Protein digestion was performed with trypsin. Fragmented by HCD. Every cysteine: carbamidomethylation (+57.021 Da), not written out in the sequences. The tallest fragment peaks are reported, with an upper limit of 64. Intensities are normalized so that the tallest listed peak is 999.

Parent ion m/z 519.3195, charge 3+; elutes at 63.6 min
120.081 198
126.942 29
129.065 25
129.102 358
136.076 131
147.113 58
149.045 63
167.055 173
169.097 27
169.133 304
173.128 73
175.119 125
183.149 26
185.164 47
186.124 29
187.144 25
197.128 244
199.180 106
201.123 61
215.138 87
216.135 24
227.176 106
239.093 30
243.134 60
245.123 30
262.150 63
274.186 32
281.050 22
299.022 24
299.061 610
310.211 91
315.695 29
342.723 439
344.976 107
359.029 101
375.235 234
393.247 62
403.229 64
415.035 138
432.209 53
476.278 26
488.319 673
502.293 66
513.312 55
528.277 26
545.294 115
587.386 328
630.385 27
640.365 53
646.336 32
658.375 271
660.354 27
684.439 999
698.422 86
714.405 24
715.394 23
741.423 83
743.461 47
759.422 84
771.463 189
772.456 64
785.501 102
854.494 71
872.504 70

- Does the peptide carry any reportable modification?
  No reportable modification.

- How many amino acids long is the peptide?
  14 residues long.

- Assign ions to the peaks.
  y1 +R	175.119
y2 +S	262.150
y3 +I	375.235
y4 +I	488.319
y5 +V	587.386
y6 +P	684.439
y6 2+	342.723
y7 2+ +T	393.247
b4	432.209
b5 +L	545.294
b6 +L	658.375
b7 +L	771.463
b8 +T	872.504
y2-NH3	245.123
b6-H2O	640.365
b8-H2O	854.494
b9-H2O 2+	476.278
a6	630.385
a7	743.461
p-H2O 3+	513.312
int(PV-CO)	169.133
int(IS-CO)	173.128
int(LT-CO)	187.144
int(PV)	197.128
int(LL-CO)	199.180
int(IS)	201.123
int(LT)	215.138
int(SK)	216.135
int(LL)	227.176
int(EL)	243.134
int(PVI)	310.211

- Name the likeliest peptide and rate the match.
  SSKELLLTPVIISR (confident)

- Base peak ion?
  At m/z 684.439: y6, corresponding to the last 6 residues (PVIISR), charge 1+.

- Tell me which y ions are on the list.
  y1, y2, y3, y4, y5, y6 and y7.

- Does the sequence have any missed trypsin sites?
  n = 1; after K3.

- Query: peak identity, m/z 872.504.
  The peak at m/z 872.504 belongs to b8, i.e. the first 8 residues (SSKELLLT), charge 1+.